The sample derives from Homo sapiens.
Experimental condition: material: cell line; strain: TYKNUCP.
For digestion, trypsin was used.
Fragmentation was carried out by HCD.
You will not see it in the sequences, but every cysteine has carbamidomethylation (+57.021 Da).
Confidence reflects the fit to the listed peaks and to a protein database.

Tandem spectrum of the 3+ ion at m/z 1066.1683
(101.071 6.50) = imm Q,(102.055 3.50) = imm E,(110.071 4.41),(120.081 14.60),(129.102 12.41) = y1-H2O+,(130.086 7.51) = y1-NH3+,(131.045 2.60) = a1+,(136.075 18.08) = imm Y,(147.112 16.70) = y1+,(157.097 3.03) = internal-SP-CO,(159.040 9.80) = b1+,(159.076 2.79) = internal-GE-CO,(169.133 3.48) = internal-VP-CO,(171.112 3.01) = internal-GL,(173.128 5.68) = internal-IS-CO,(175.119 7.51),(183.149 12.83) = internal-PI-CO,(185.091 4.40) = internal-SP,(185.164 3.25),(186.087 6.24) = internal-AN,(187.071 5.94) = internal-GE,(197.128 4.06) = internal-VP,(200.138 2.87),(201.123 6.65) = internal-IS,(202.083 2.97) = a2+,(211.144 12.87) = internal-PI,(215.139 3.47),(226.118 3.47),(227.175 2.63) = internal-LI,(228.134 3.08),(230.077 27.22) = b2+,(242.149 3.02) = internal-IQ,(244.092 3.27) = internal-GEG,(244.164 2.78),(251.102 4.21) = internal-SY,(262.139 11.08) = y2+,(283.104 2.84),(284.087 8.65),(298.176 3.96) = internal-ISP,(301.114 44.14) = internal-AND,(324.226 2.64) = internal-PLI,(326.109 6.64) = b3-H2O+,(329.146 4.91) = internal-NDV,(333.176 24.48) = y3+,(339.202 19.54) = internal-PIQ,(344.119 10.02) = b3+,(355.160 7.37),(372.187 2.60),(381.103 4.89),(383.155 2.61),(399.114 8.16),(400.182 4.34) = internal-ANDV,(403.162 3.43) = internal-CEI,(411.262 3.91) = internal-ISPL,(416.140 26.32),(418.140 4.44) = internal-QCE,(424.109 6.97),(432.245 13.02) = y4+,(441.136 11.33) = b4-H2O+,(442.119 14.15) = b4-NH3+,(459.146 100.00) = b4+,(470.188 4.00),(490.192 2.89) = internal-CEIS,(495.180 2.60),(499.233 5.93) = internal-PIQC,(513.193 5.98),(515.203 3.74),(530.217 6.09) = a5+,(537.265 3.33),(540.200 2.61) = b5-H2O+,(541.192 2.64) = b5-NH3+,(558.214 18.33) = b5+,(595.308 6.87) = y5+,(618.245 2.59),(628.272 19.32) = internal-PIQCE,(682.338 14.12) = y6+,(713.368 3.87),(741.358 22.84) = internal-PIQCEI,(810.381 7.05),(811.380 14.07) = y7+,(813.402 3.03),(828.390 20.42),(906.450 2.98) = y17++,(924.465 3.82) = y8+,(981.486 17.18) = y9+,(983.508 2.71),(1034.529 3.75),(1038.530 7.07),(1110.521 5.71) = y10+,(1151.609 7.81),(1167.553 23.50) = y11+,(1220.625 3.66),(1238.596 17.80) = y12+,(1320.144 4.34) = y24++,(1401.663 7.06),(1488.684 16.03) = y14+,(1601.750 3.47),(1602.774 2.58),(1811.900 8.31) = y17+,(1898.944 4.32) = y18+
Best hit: [+43.0058]-DANDVPIQCEISPLISYAGEGLESYVADK [99%]
Mods: carbamylation on the N-terminus
Chemical formula: C138H214N34O51S
Calculated mass: 3195.4918 Da
Share of listed intensity explained: 77%
Backbone bonds with an ion: 20 of 28
From protein: UDP-N-acetylhexosamine pyrophosphorylase (UAP1, Q16222)
Precursor neutral mass: 3195.483 Da
Order not shown by the fragments: P6-I11, P13-I15, S16-Y17